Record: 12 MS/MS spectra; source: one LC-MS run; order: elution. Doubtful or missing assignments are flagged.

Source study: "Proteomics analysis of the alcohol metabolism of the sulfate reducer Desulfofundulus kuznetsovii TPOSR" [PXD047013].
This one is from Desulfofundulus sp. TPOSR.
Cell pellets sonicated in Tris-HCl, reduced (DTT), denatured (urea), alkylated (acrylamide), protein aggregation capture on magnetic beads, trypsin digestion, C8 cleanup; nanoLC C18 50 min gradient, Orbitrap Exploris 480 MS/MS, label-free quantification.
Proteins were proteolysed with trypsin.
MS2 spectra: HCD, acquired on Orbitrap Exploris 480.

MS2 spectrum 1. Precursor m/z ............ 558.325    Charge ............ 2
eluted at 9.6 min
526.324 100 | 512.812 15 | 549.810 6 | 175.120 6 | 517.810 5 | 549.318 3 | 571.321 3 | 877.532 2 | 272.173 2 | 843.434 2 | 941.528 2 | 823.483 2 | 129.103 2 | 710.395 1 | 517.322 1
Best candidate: M[Oxidation]KIRPLGER
Assignment confidence: 90%
Alternatives: none
Peaks accounted for: y1 (175.12); p-CH4SO²⁺ (526.32); p-H2O²⁺ (549.32); p-NH3²⁺ (549.81); y5 (571.32); y6-NH3 (710.40); y7-NH3 (823.48); b8 (941.53)

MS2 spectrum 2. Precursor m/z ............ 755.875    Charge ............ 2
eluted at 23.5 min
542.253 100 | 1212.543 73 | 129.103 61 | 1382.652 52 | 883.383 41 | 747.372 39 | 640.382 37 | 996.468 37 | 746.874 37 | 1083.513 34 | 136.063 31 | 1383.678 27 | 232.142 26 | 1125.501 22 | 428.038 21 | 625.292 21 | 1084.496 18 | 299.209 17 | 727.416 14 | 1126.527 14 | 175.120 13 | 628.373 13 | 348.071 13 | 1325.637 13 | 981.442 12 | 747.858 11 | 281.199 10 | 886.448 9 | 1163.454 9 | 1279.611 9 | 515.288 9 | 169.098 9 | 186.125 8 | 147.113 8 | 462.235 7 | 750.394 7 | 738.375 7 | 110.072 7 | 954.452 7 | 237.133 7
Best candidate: KGISELEEYTEGR
Assignment confidence: 99%
Alternatives: none
Peaks accounted for: b2-NH3 (169.10); y1 (175.12); b2 (186.13); y2 (232.14); b3-H2O (281.20); b3 (299.21); y4 (462.24); b5 (515.29); y5 (625.29); b6 (628.37); p-H2O²⁺ (746.87); p-NH3²⁺ (747.37); y7 (883.38); b8 (886.45); y8 (996.47); y9 (1125.50); y10 (1212.54); b11 (1279.61); y11 (1325.64); y12 (1382.65)

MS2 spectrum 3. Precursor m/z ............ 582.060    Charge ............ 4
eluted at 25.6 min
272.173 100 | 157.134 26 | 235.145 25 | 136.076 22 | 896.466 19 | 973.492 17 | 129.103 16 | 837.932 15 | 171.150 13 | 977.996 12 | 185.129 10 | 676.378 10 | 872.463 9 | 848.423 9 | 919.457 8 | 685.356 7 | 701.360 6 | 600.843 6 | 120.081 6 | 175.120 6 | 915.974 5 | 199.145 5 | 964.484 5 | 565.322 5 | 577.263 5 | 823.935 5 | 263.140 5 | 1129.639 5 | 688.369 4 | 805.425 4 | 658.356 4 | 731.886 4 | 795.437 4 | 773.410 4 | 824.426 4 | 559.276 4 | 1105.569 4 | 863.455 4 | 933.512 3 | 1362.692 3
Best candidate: VYSDKVEKSVAGTLFGKEDPR
Assignment confidence: 90%
Alternatives: none
Peaks accounted for: Imm-F (120.08); Imm-Y (136.08); y1 (175.12); a2 (235.15); b2 (263.14); y2 (272.17); b19³⁺ (685.36); y19³⁺ (688.37); y6 (701.36); y7 (848.42)

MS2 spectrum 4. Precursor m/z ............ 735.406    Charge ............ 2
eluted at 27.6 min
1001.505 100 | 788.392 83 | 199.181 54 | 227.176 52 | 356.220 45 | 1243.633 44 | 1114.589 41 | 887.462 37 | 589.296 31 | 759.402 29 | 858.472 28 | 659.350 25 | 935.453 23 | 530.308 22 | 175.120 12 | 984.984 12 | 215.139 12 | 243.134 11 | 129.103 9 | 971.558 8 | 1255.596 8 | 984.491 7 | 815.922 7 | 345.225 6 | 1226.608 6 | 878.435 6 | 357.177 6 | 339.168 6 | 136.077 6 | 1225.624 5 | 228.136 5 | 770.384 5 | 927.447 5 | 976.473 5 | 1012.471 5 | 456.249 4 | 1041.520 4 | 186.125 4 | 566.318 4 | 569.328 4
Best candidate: LLEINVEEGQAVR
Assignment confidence: 99%
Alternatives: none
Peaks accounted for: y1 (175.12); a2 (199.18); int. LE-CO (215.14); b2 (227.18); int. IN (228.14); int. LE (243.13); int. EIN-H2O (339.17); y3 (345.23); b3 (356.22); int. EIN (357.18); int. EINV (456.25); y5 (530.31); b5-NH3 (566.32); y6 (659.35); y7-H2O (770.38); y7 (788.39); y8 (887.46); y9 (1001.51); y10 (1114.59); y11-H2O (1225.62); y11-NH3 (1226.61); y11 (1243.63)

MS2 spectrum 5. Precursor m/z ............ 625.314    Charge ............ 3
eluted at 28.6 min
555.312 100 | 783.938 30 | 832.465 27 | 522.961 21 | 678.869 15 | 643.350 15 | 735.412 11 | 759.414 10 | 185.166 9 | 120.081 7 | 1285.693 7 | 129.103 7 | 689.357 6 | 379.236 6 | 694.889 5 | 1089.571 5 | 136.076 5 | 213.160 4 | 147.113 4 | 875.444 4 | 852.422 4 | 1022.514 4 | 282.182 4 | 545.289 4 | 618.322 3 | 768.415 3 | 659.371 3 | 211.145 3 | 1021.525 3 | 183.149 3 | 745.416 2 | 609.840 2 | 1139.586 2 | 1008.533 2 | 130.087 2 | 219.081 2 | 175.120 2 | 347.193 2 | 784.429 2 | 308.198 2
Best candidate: LRGENFSAFYASDLQR
Assignment confidence: 90%
Alternatives: none
Peaks accounted for: Imm-F (120.08); Imm-Y (136.08); y1 (175.12); y5 (618.32); y6 (689.36); y7 (852.42); b8 (875.44); b9 (1022.51)

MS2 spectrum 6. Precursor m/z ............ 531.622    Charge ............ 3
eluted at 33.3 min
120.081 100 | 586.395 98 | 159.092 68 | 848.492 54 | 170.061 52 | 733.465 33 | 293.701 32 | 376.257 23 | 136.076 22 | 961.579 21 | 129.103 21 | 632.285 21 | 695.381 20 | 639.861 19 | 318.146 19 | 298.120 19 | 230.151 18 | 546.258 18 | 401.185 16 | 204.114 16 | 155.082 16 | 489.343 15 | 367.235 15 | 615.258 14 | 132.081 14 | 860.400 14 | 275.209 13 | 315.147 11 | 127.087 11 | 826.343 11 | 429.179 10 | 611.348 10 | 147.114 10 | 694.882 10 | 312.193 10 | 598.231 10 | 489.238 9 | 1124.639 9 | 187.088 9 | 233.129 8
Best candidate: WQGPYLDFPLTKK
Assignment confidence: 99%
Alternatives: none
Peaks accounted for: Imm-F (120.08); int. GP-CO (127.09); y1-H2O (129.10); Imm-Y (136.08); y1 (147.11); int. GP (155.08); Imm-W (159.09); int. TK (230.15); y2 (275.21); y5²⁺ (293.70); b2-NH3 (298.12); int. PLT (312.19); b2 (315.15); int. GPY (318.15); y6²⁺ (367.24); y3 (376.26); int. PYLD (489.24); y4 (489.34); y5 (586.40); y10²⁺ (611.35); b5-NH3 (615.26); b5 (632.29); y11²⁺ (639.86); y12-H2O²⁺ (694.88); y12-NH3²⁺ (695.38); y6 (733.47); y7 (848.49); b7 (860.40); y8 (961.58); y9 (1124.64)

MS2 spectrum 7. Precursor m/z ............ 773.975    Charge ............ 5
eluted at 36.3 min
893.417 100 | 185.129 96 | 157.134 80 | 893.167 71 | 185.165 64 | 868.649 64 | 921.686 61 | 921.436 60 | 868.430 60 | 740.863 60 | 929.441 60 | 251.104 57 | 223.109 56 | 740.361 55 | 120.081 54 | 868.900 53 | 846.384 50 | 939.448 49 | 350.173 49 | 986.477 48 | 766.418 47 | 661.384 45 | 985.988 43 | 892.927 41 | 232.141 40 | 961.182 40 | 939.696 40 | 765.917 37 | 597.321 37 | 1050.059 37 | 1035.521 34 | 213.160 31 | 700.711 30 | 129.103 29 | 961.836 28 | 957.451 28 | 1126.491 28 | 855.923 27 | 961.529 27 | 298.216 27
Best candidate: IAIVDSDVHHGDGTQDIFYHDPDVLFISFHQDGR
Assignment confidence: 60%
Alternatives: none
Peaks accounted for: Imm-F (120.08); a2 (157.13); b2 (185.13); y2 (232.14); b3 (298.22); y7 (846.38)

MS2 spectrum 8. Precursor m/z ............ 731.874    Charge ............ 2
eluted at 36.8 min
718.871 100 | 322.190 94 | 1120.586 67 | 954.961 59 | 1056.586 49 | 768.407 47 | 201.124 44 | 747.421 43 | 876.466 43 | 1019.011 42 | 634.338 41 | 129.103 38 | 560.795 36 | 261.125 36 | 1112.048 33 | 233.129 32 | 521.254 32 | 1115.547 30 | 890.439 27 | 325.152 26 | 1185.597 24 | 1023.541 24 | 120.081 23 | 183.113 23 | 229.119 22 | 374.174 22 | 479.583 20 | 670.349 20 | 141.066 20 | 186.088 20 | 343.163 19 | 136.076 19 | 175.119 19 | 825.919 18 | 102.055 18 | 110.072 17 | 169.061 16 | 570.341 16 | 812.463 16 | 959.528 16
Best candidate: EVNPFEIIQAM[Oxidation]R
Assignment confidence: 99%
Alternatives: none
Peaks accounted for: a1 (102.06); Imm-F (120.08); y1 (175.12); a2 (201.12); b2 (229.12); b3-H2O (325.15); b3 (343.16); int. PFE (374.17); y4 (521.25); y9²⁺ (560.80); y5-CH4SO (570.34); y5 (634.34); y6 (747.42); y7-CH4SO (812.46); y7 (876.47); y8-CH4SO (959.53); y8 (1023.54); y9-CH4SO (1056.59); y9 (1120.59)

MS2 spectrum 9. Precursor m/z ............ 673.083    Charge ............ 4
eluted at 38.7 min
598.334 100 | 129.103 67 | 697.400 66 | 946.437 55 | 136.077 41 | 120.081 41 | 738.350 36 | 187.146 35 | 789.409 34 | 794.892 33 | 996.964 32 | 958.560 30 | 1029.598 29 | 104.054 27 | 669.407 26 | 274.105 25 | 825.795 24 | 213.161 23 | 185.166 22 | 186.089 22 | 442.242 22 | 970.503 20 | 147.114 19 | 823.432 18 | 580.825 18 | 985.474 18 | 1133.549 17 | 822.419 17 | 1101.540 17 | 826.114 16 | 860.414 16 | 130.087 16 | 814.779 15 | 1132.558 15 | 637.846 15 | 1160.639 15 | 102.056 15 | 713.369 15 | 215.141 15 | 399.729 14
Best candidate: RLGDVGVTGDMIEGMAKDAMGHGMLK
Assignment confidence: 90%
Alternatives: none
Peaks accounted for: Imm-E (102.06); Imm-M (104.05); y1-H2O (129.10); y1-NH3 (130.09); y1 (147.11); int. TGD (274.11); b8²⁺ (399.73); b4 (442.24); b6 (598.33); a7 (669.41); b7 (697.40); y14²⁺ (738.35); y15²⁺ (794.89); y16²⁺ (860.41); y18²⁺ (946.44); b10 (970.50); y19²⁺ (996.96); b11 (1101.54)

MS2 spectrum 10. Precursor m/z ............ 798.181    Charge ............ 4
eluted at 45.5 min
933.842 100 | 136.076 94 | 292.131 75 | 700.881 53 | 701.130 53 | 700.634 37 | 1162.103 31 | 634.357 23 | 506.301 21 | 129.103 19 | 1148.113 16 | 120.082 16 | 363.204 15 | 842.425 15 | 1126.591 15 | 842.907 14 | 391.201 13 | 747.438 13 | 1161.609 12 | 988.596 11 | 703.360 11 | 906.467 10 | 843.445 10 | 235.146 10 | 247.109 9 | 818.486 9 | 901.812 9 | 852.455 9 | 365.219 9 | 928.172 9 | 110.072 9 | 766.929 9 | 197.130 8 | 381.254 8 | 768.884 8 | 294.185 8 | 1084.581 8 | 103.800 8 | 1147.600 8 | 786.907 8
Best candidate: GAYVPPVAIAGGFTLEDHMFKGLAIGAPYVK
Assignment confidence: 90%
Alternatives: none
Peaks accounted for: Imm-H (110.07); Imm-F (120.08); y1-H2O (129.10); Imm-Y (136.08); int. VP (197.13); b3 (292.13); int. VPP (294.19); a4 (363.20); int. PPVA (365.22); int. PVAI (381.25); b4 (391.20); y4 (506.30); y6 (634.36); y7 (747.44); y8 (818.49); y27³⁺ (933.84); y10 (988.60); y22²⁺ (1161.61); y22²⁺ M+1 (1162.10)

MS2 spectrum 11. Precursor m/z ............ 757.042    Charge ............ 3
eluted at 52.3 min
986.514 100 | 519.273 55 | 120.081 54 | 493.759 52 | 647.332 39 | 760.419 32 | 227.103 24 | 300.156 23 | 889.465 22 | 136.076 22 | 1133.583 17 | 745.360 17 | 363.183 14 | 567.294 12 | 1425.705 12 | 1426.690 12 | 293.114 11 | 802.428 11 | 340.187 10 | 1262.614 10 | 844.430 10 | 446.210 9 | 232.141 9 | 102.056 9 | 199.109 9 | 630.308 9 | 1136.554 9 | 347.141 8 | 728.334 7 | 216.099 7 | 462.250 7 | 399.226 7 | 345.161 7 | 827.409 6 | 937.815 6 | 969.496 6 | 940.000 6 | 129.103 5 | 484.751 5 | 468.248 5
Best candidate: ADLVTNMVYEFPELQGVMGR
Assignment confidence: 99%
Alternatives: none
Peaks accounted for: Imm-E (102.06); Imm-F (120.08); Imm-Y (136.08); int. PE-CO (199.11); int. TN (216.10); int. PE (227.10); y2 (232.14); int. YE (293.11); b3 (300.16); int. PEL (340.19); int. NMV (345.16); int. TNM (347.14); y3 (363.18); b4 (399.23); int. VTNM (446.21); y4 (462.25); int. PELQ (468.25); y9-H2O²⁺ (484.75); y9²⁺ (493.76); y5 (519.27); y10²⁺ (567.29); y6-NH3 (630.31); y6 (647.33); b7-NH3 (728.33); b7 (745.36); y7 (760.42); b8-NH3 (827.41); b8 (844.43); y8 (889.47); y9-NH3 (969.50); y9 (986.51); y10 (1133.58); y11 (1262.61); y12 (1425.71)

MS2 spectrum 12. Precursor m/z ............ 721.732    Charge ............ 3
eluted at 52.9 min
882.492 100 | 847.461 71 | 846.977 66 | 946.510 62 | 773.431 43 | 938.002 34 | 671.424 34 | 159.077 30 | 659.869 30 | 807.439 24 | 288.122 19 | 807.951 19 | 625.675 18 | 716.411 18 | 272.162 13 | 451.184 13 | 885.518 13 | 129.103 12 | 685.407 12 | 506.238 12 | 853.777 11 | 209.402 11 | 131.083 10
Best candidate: TGLQAFNILEQVLAGGYRGR
Assignment confidence: 90%
Alternatives: none
Peaks accounted for: a2 (131.08); b2 (159.08); b3 (272.16); y12²⁺ (659.87); y13²⁺ (716.41); y14²⁺ (773.43); y15²⁺ (846.98); y16²⁺ (882.49); y17-NH3²⁺ (938.00); y17²⁺ (946.51)